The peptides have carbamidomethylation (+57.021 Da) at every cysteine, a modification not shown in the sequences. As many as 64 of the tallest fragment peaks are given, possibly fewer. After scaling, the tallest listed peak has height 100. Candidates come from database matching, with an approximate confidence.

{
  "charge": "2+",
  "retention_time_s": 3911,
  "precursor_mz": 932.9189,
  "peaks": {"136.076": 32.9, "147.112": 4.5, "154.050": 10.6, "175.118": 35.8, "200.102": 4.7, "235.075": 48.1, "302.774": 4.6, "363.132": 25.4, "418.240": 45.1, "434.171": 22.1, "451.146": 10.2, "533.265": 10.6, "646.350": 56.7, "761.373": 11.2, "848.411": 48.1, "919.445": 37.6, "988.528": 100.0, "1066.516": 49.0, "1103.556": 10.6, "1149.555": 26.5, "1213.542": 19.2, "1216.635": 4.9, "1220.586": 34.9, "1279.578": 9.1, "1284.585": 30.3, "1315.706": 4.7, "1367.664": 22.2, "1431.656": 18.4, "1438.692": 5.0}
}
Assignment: SM[+15.9949]QAFAMFASDLDSATR
Certainty: 0.90
Modifications: oxidation on M2; Calculated monoisotopic mass: 1863.8131 Da; Precursor error: +5.4 ppm; Share of listed intensity explained: 27%; Observed mass: 1863.823 Da; Stretches of unproven order: S1-M2, M7-T16
Annotation:
y1	175.118
y11	1213.542
y12	1284.585
y13	1431.656
b2	235.075
b3	363.132
b4	434.171

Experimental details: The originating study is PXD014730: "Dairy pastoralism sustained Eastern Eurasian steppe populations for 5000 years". Recorded for this sample: organism: Homo sapiens (ancient); material: dental calculus; extract: demineralized, SP3 protein extraction. Proteolytic enzyme: trypsin. Tandem mass spectra were obtained on Q Exactive.